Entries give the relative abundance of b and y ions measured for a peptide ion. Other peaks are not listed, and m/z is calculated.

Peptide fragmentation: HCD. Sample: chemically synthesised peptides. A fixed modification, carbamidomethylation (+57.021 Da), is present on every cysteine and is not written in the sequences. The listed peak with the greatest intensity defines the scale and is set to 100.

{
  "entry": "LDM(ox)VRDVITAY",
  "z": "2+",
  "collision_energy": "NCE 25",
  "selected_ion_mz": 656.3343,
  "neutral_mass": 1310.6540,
  "mz": [182.081, 229.118, 253.118, 354.166, 376.154, 423.213, 467.250, 479.755, 530.279, 565.797, 631.323, 746.350, 837.446, 845.419, 958.503, 1059.550, 1083.550, 1130.587],
  "abundance": [76, 3, 81, 34, 5, 17, 6, 16, 48, 20, 4, 5, 5, 34, 100, 63, 3, 41],
  "annotation": ["y1", "b2", "y2", "y3", "b3", "b7²⁺", "y4", "b8²⁺", "b9²⁺", "b10²⁺", "b5", "b6", "y7", "b7", "b8", "b9", "y9", "b10"]
}

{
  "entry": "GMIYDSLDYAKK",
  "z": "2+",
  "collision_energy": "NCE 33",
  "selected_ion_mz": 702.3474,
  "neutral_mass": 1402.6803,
  "mz": [147.113, 189.069, 275.208, 302.153, 346.245, 509.308, 551.774, 624.335, 737.419, 824.451, 939.478, 1102.542, 1215.626],
  "abundance": [29, 49, 16, 26, 16, 16, 9, 18, 10, 34, 77, 100, 26],
  "annotation": ["y1", "b2", "y2", "b3", "y3", "y4", "y9²⁺", "y5", "y6", "y7", "y8", "y9", "y10"]
}

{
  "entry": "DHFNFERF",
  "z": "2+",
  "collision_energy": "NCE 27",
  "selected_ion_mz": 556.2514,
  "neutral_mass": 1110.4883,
  "mz": [166.086, 253.093, 322.187, 400.162, 451.230, 473.712, 498.738, 514.204, 598.298, 661.273, 712.341, 790.315, 859.410],
  "abundance": [3, 87, 7, 20, 5, 13, 32, 4, 10, 2, 53, 3, 100],
  "annotation": ["y1", "b2", "y2", "b3", "y3", "b7²⁺", "y7²⁺", "b4", "y4", "b5", "y5", "b6", "y6"]
}

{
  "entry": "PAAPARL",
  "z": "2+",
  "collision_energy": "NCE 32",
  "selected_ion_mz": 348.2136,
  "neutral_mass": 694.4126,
  "mz": [132.102, 169.097, 228.650, 240.134, 288.203, 359.240, 456.293, 527.330, 598.367],
  "abundance": [3, 52, 5, 10, 2, 4, 50, 56, 100],
  "annotation": ["y1", "b2", "y4²⁺", "b3", "y2", "y3", "y4", "y5", "y6"]
}

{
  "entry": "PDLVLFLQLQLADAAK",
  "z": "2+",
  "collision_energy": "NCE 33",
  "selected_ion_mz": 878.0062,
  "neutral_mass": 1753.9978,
  "mz": [147.113, 213.087, 218.150, 289.187, 326.171, 404.214, 425.239, 475.251, 538.324, 588.335, 685.392, 716.394, 798.476, 829.478, 957.536, 1070.620, 1217.689, 1330.773],
  "abundance": [26, 63, 4, 6, 100, 12, 39, 14, 19, 14, 9, 11, 4, 15, 15, 19, 44, 28],
  "annotation": ["y1", "b2", "y2", "y3", "b3", "y4", "b4", "y5", "b5", "y6", "b6", "y7", "b7", "y8", "y9", "y10", "y11", "y12"]
}

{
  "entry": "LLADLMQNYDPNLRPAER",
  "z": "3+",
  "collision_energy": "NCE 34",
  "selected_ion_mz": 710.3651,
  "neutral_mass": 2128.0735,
  "mz": [175.119, 227.175, 298.213, 413.239, 472.251, 476.770, 534.283, 615.815, 628.353, 672.836, 736.866, 802.386, 858.928, 916.441, 951.960, 1008.502],
  "abundance": [20, 19, 3, 7, 9, 100, 2, 5, 2, 12, 14, 20, 12, 10, 19, 5],
  "annotation": ["y1", "b2", "b3", "b4", "y4", "y8²⁺", "y9²⁺", "y10²⁺", "y5", "y11²⁺", "y12²⁺", "y13²⁺", "y14²⁺", "y15²⁺", "y16²⁺", "y17²⁺"]
}

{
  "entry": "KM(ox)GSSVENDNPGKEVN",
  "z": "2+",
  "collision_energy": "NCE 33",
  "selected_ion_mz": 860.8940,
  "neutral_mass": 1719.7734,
  "mz": [133.061, 232.129, 276.138, 361.172, 420.191, 489.267, 539.727, 546.288, 606.292, 616.764, 643.341, 680.812, 735.334, 745.333, 757.384, 794.867, 849.377, 964.404, 986.454, 1078.447, 1115.496, 1232.521, 1445.650],
  "abundance": [17, 9, 22, 6, 7, 18, 10, 11, 18, 8, 100, 12, 15, 97, 23, 61, 8, 30, 14, 66, 17, 11, 9],
  "annotation": ["y1", "y2", "b2", "y3", "b4", "y4", "b10²⁺", "y5", "b6", "b12²⁺", "y6", "b13²⁺", "b7", "b14²⁺", "y7", "b15²⁺", "b8", "b9", "y9", "b10", "y10", "b12", "y14"]
}

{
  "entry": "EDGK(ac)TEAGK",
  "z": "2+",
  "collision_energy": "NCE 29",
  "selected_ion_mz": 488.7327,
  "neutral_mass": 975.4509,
  "mz": [147.113, 204.134, 245.077, 275.171, 338.187, 366.698, 404.214, 505.262, 732.389, 847.416],
  "abundance": [22, 29, 6, 45, 7, 5, 19, 100, 25, 7],
  "annotation": ["y1", "y2", "b2", "y3", "y6²⁺", "y7²⁺", "y4", "y5", "y7", "y8"]
}

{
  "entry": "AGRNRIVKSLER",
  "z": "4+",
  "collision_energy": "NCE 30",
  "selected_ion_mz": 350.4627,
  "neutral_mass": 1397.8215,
  "mz": [175.119, 278.159, 304.162, 328.202, 334.214, 334.701, 384.235, 417.246, 443.269, 448.283, 491.799, 504.278, 632.373],
  "abundance": [31, 42, 100, 25, 13, 23, 32, 58, 6, 96, 6, 62, 10],
  "annotation": ["y1", "b5²⁺", "y2", "b9³⁺", "y8³⁺", "b6²⁺", "b7²⁺", "y3", "y11³⁺", "b8²⁺", "b9²⁺", "y4", "y5"]
}

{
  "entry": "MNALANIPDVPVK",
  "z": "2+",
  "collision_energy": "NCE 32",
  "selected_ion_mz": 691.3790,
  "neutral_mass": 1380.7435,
  "mz": [147.113, 246.091, 246.181, 317.128, 343.234, 430.212, 442.302, 501.249, 615.292, 654.382, 728.376, 767.466, 881.509, 952.546, 1065.630, 1136.667],
  "abundance": [13, 63, 4, 91, 82, 8, 35, 4, 4, 100, 6, 16, 38, 67, 24, 13],
  "annotation": ["y1", "b2", "y2", "b3", "y3", "b4", "y4", "b5", "b6", "y6", "b7", "y7", "y8", "y9", "y10", "y11"]
}

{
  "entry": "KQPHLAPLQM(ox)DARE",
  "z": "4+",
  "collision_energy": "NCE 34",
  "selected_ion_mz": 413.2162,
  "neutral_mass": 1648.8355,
  "mz": [148.060, 246.140, 257.161, 302.682, 304.162, 319.134, 338.200, 354.214, 375.199, 386.727, 443.269, 490.226, 507.298, 604.357, 637.261, 675.394, 885.531],
  "abundance": [5, 7, 3, 28, 9, 3, 100, 1, 66, 65, 22, 44, 3, 3, 15, 19, 2],
  "annotation": ["y1", "b4²⁺", "b2", "b5²⁺", "y2", "y5²⁺", "b6²⁺", "b3", "y3", "b7²⁺", "b8²⁺", "y4", "b9²⁺", "b5", "y5", "b6", "b8"]
}